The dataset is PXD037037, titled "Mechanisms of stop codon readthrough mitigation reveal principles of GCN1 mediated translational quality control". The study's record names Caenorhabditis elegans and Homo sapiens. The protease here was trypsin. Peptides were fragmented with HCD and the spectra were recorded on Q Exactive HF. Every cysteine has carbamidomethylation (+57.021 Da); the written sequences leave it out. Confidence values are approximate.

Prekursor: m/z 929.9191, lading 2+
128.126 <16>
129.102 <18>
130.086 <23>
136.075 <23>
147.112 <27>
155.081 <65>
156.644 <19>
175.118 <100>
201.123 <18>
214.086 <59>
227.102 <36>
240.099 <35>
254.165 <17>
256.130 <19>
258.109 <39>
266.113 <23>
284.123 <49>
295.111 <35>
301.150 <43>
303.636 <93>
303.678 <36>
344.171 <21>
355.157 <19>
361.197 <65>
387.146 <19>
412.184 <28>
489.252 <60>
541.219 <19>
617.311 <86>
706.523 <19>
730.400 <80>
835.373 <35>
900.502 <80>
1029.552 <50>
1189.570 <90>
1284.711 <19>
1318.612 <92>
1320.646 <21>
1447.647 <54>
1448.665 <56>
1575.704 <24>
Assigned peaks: 155.081 b2 | 175.118 y1 | 227.102 internal PE | 240.099 internal EQ-H2O | 256.130 a3 | 258.109 internal EQ | 266.113 b3-H2O | 284.123 b3 | 344.171 y2-NH3 | 355.157 internal PEQ | 361.197 y2 | 387.146 internal EQE | 412.184 b4 | 489.252 y3 | 541.219 b5 | 617.311 y4 | 730.400 y5 | 900.502 y7 | 1029.552 y8 | 1189.570 y9 | 1318.612 y10 | 1447.647 y11 | 1575.704 y12
Peptide: GPEQEECEGLLQQWR - 99%
Modifications: only the fixed ones; Calculated mass: 1857.8316 Da; Share of listed intensity explained: 67%; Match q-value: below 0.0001; Protein match: Protein angel homolog 1 (ANGEL1, Q9UNK9); Position in protein: 51-65; Measured neutral mass: 1857.824 Da